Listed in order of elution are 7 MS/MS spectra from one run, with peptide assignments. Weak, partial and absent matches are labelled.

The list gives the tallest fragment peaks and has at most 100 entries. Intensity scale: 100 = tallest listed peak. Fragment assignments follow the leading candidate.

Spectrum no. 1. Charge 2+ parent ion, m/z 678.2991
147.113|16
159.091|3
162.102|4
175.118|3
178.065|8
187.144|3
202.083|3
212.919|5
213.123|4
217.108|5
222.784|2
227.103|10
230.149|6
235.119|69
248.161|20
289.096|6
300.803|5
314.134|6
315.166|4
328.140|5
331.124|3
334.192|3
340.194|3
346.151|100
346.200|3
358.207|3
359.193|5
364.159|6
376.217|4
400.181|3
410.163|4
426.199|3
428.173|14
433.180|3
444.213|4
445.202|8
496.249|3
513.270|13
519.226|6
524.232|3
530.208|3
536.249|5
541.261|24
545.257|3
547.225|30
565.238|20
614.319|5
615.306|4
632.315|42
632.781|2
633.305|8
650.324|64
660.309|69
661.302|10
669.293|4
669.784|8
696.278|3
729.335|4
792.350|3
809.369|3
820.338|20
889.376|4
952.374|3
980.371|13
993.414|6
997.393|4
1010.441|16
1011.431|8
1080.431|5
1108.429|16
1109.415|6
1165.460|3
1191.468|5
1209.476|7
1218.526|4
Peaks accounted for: [(147.11, "y1 +K"), (248.16, "y2 +T"), (376.22, "y3 +Q"), (536.25, "y4 +C(+57.02)"), (696.28, "y5 +C(+57.02)"), (809.37, "y6 +L"), (1010.44, "y8 +SN"), (1218.53, "y10 +PE(-18.01)"), (235.12, "b2 +HP"), (346.15, "b3 +E(-18.01)"), (433.18, "b4 +S"), (547.23, "b5 +N"), (660.31, "b6 +L"), (820.34, "b7 +C(+57.02)"), (980.37, "b8 +C(+57.02)"), (1108.43, "b9 +Q"), (1209.48, "b10 +T"), (230.15, "y2-H2O"), (358.21, "y3-H2O"), (359.19, "y3-NH3"), (519.23, "y4-NH3"), (993.41, "y8-NH3"), (217.11, "b2-H2O"), (328.14, "b3-H2O"), (1191.47, "b10-H2O"), (632.32, "a6"), (792.35, "a7"), (952.37, "a8"), (1080.43, "a9"), (669.29, "precursor-H2O 2+"), (669.78, "precursor-NH3 2+"), (202.08, "int(SN)"), (289.10, "int(C(+57.02)Q)"), (315.17, "int(SNL)"), (410.16, "int(PE(-18.01)SN)"), (426.20, "int(E(-18.01)SNL)")]
Assignment: HPE(-18.01)SNLC(+57.02)C(+57.02)QTK
How sure: 90%
Alternatives: none
Modifications: dehydration on E3, carbamidomethylation on C7 and carbamidomethylation on C8 | Formula: C54H86N18O19S2 | Calculated mass: 1354.5758 Da | Matched intensity: 64% | Order not shown by the fragments: none

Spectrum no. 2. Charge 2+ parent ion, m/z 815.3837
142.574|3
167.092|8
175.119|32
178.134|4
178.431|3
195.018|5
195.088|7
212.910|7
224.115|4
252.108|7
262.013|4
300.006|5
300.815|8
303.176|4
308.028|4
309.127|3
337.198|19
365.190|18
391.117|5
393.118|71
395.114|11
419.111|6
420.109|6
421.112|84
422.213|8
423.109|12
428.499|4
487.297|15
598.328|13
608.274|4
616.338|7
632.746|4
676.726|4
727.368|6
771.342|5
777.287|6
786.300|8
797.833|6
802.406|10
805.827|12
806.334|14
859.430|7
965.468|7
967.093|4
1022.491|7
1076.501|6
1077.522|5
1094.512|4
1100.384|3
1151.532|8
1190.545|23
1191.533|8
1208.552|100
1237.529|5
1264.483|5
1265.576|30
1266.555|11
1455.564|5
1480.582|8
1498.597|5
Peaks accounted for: [(175.12, "y1 +R"), (303.18, "y2 +Q"), (487.30, "y4 +AL"), (616.34, "y5 +E"), (802.41, "y6 +E(+57.02)"), (859.43, "y7 +G"), (1022.49, "y8 +Y"), (1151.53, "y9 +E"), (1208.55, "y10 +G"), (1265.58, "y11 +G"), (365.19, "b4"), (422.21, "b5 +G"), (608.27, "b7 +GE"), (771.34, "b8 +Y"), (598.33, "y5-H2O"), (1190.55, "y10-H2O"), (1191.53, "y10-NH3"), (337.20, "a4"), (167.09, "int(GH-CO)"), (195.09, "int(GH)"), (252.11, "int(GGH)"), (309.13, "int(GGHG)")]
Assignment: IGGHGGEYGE(+57.02)EALQR
How sure: 70%
Alternatives: none

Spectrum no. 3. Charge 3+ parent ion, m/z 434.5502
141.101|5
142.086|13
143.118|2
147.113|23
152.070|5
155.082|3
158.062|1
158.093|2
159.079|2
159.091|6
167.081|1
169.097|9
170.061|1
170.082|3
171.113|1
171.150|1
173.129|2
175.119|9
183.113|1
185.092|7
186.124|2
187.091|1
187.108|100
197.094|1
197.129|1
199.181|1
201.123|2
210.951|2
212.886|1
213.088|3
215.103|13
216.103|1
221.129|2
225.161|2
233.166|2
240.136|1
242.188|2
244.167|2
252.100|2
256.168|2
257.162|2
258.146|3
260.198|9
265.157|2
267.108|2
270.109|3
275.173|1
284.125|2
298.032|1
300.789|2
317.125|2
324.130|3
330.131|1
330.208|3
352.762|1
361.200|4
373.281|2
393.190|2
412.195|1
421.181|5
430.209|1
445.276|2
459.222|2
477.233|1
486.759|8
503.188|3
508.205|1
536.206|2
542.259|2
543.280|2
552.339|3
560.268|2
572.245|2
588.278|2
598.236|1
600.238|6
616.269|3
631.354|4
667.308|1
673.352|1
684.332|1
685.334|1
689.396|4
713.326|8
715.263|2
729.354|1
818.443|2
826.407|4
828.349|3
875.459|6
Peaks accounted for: [(147.11, "y1 +K"), (260.20, "y2 +I"), (373.28, "y3 +I"), (689.40, "y5 +H(+15.99)Y"), (818.44, "y6 +E"), (875.46, "y7 +G"), (486.76, "y8 2+ +P"), (215.10, "b2 +DV"), (330.13, "b3 +D"), (242.19, "y2-H2O"), (197.09, "b2-H2O"), (187.11, "a2"), (155.08, "int(PG)"), (185.09, "int(DP-CO)"), (213.09, "int(DP)"), (270.11, "int(DPG)"), (284.13, "int(PGE)"), (317.13, "int(H(+15.99)Y)"), (430.21, "int(H(+15.99)YI)"), (503.19, "int(GEH(+15.99)Y)"), (600.24, "int(PGEH(+15.99)Y)"), (713.33, "int(PGEH(+15.99)YI)")]
Assignment: DVDPGEH(+15.99)YIIK
How sure: 55%
Alternatives: none

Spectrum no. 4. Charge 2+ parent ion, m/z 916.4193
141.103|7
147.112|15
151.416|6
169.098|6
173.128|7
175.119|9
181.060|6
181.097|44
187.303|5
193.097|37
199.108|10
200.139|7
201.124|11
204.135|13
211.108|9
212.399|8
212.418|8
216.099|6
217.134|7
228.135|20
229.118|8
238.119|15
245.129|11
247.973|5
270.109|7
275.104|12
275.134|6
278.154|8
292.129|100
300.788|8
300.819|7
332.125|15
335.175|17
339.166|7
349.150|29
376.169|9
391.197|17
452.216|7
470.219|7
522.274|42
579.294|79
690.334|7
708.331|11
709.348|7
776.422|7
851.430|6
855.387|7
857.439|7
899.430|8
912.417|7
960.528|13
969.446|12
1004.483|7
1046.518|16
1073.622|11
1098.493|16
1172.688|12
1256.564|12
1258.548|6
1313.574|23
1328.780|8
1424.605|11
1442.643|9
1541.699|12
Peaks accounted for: [(204.14, "y1 +K(+57.02)"), (335.18, "y2 +M"), (579.29, "y4 +PF"), (708.33, "y5 +E"), (969.45, "y7 +NF"), (1098.49, "y8 +E"), (1313.57, "y10 +SQ"), (292.13, "b2 +YQ"), (391.20, "b3 +V"), (690.33, "y5-H2O"), (1424.61, "y11-NH3"), (275.10, "b2-NH3"), (376.17, "int(PFM)")]
Assignment: YQVQSQENFEPFMK(+57.02)
How sure: 45%
Alternatives: YQVQSQENFE(+57.02)PFMK (prob. 15%); YQVQSQENFEPFM(+57.02)K (prob. 15%)
Same sequence; the site is what is uncertain.

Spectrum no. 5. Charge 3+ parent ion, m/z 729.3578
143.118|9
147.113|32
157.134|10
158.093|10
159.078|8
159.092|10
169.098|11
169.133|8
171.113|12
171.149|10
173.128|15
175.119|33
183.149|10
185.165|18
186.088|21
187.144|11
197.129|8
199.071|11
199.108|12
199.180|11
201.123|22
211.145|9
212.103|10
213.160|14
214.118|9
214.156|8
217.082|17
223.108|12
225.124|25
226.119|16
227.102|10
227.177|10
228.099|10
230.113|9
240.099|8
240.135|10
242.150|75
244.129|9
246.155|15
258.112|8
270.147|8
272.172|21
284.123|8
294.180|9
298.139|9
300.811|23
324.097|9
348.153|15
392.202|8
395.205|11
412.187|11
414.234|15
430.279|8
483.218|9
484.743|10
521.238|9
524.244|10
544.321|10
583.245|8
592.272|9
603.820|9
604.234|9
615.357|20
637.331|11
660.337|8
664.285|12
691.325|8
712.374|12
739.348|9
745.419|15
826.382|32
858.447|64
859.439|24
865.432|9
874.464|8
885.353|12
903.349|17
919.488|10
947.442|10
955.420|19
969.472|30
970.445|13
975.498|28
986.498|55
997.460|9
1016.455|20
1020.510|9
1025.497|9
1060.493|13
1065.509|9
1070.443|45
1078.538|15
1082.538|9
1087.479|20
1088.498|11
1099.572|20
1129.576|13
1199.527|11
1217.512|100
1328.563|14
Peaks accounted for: [(175.12, "y1 +R"), (246.16, "y2 +A"), (430.28, "y4 +AL"), (544.32, "y5 +N"), (615.36, "y6 +A"), (858.45, "y8 +EN"), (986.50, "y9 +Q"), (1099.57, "y10 +I"), (201.12, "b2 +IS"), (604.23, "b5 +DQC(+57.02)"), (903.35, "b8 +PS(+27.99)S"), (1016.46, "b9 +L"), (1087.48, "b10 +A"), (158.09, "y1-NH3"), (712.37, "y7-NH3"), (969.47, "y9-NH3"), (484.74, "y9-H2O 2+"), (1082.54, "y10-NH3"), (298.14, "b3-H2O"), (885.35, "b8-H2O"), (1070.44, "b10-NH3"), (173.13, "a2")]
Assignment: ISDQC(+57.02)PS(+27.99)SLAIQENANALAR
How sure: 45%
Alternatives: ISDQC(+57.02)PSS(+27.99)LAIQENANALAR (prob. 45%)
Same sequence; the site is what is uncertain.

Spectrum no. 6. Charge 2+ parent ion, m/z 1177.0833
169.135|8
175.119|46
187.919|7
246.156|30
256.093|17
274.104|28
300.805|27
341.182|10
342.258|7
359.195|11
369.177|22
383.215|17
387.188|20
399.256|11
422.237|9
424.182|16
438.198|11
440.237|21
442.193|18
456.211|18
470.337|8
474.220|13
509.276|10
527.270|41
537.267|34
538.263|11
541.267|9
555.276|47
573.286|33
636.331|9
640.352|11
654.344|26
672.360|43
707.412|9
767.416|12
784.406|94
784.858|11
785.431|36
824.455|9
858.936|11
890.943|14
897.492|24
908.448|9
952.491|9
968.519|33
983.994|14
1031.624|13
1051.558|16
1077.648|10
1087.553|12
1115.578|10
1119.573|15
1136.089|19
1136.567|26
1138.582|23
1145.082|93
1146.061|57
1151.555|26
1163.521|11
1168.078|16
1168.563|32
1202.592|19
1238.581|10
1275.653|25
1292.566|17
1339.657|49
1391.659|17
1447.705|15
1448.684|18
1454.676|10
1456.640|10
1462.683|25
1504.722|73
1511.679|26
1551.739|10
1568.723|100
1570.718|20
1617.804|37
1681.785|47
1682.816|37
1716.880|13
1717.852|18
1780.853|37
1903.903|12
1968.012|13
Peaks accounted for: [(175.12, "y1 +R"), (246.16, "y2 +A"), (383.22, "y3 +H"), (440.24, "y4 +G"), (527.27, "y5 +S"), (640.35, "y6 +I"), (784.41, "y8 +GS"), (897.49, "y9 +I"), (968.52, "y10 +A"), (1115.58, "y11 +M(+15.99)"), (1202.59, "y12 +S"), (1339.66, "y13 +H"), (1454.68, "y14 +D"), (1511.68, "y15 +G"), (1568.72, "y16 +G"), (784.86, "y16 2+"), (1681.79, "y17 +L"), (1780.85, "y18 +V"), (890.94, "y18 2+"), (983.99, "y20 2+ +SV"), (1119.57, "y23 2+ +GTI"), (274.10, "b3 +N(+0.98)GT"), (387.19, "b4 +I"), (474.22, "b5 +S"), (573.29, "b6 +V"), (672.36, "b7 +V"), (785.43, "b8 +L"), (1151.56, "b12"), (1051.56, "y11-CH4SO"), (1275.65, "y13-CH4SO"), (1447.71, "y15-CH4SO"), (1504.72, "y16-CH4SO"), (1617.80, "y17-CH4SO"), (1716.88, "y18-CH4SO"), (256.09, "b3-H2O"), (369.18, "b4-H2O"), (456.21, "b5-H2O"), (555.28, "b6-H2O"), (654.34, "b7-H2O"), (824.46, "b9-H2O"), (1551.74, "b16-H2O"), (359.20, "a4"), (1145.08, "precursor-CH4SO 2+"), (1168.08, "precursor-H2O 2+"), (1168.56, "precursor-NH3 2+")]
Assignment: N(+0.98)GTISVVLGGDHSM(+15.99)AIGSISGHAR
How sure: 99%
Alternatives: none
Modifications: deamidation on N1 and oxidation on M14 | Formula: C97H161N31O35S | Calculated mass: 2352.1492 Da | Matched intensity: 68% | Order not shown by the fragments: G2-T3, G17-S18

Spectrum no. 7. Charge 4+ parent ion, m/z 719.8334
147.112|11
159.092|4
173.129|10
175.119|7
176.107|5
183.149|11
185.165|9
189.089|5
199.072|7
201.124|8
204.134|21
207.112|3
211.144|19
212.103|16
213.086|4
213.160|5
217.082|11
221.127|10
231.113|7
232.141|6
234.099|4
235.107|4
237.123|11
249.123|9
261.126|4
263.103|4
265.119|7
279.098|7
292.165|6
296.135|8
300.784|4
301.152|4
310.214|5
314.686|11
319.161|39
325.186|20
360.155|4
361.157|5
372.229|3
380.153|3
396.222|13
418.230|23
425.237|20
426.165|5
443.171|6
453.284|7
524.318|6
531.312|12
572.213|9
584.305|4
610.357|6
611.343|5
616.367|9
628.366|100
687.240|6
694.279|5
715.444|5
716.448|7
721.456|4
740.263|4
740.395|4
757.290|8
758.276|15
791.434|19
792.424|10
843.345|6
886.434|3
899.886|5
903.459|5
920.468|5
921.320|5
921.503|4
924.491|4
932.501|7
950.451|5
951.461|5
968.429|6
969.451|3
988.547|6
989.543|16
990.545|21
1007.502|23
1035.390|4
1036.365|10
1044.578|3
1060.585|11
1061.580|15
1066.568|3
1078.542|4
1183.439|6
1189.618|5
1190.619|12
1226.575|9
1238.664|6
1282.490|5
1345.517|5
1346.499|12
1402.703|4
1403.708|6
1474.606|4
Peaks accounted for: [(147.11, "y1 +K"), (204.13, "y2 +G"), (319.16, "y3 +D"), (418.23, "y4 +V"), (531.31, "y5 +L"), (628.37, "y6 +P"), (314.69, "y6 2+"), (791.43, "y7 +Y"), (396.22, "y7 2+"), (920.47, "y8 +E"), (1007.50, "y9 +S"), (1078.54, "y10 +A"), (296.14, "b3 +GTH"), (443.17, "b4 +M(+15.99)"), (572.21, "b5 +E"), (687.24, "b6 +N(+0.98)"), (758.28, "b7 +A"), (1036.37, "b9 +YD"), (1183.44, "b10 +F"), (1346.50, "b11 +Y"), (1474.61, "b12 +K"), (843.35, "b14 2+ +PN"), (899.89, "b15 2+ +L"), (301.15, "y3-H2O"), (610.36, "y6-H2O"), (611.34, "y6-NH3"), (213.09, "b4-H2O 2+"), (694.28, "b7-CH4SO"), (740.26, "b7-H2O"), (183.15, "int(PL-CO)"), (185.17, "int(LV-CO)"), (189.09, "int(SE-CO)"), (199.07, "int(SE-H2O)"), (207.11, "int(AY-CO)"), (211.14, "int(PL)"), (212.10, "int(PN)"), (213.16, "int(LV)"), (217.08, "int(SE)"), (235.11, "int(AY)"), (263.10, "int(DF)"), (279.10, "int(YD)"), (292.17, "int(YK)"), (310.21, "int(PLV)"), (325.19, "int(PNL)"), (425.24, "int(PLVD)"), (426.17, "int(YDF)"), (453.28, "int(KPNL)")]
Assignment: GTHM(+15.99)EN(+0.98)AYDFYKPNLASEYPLVDGK
How sure: 98%
Alternatives: none
Modifications: oxidation on M4 and deamidation on N6 | Formula: C129H186N30O43S | Calculated mass: 2875.3011 Da | Matched intensity: 62% | Order not shown by the fragments: G1-H3, Y8-D9, P13-N14

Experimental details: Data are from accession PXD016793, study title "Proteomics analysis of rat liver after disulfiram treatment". Derived from Rattus norvegicus. The sample: strain: Sprague-Dawley; material: liver; treatment: none (standard diet alone); dose: 0 mg/kg body weight; medium: standard diet; time: 12 weeks. Protease used: trypsin. For these measurements the instrument was Q Exactive and fragmentation was done by HCD.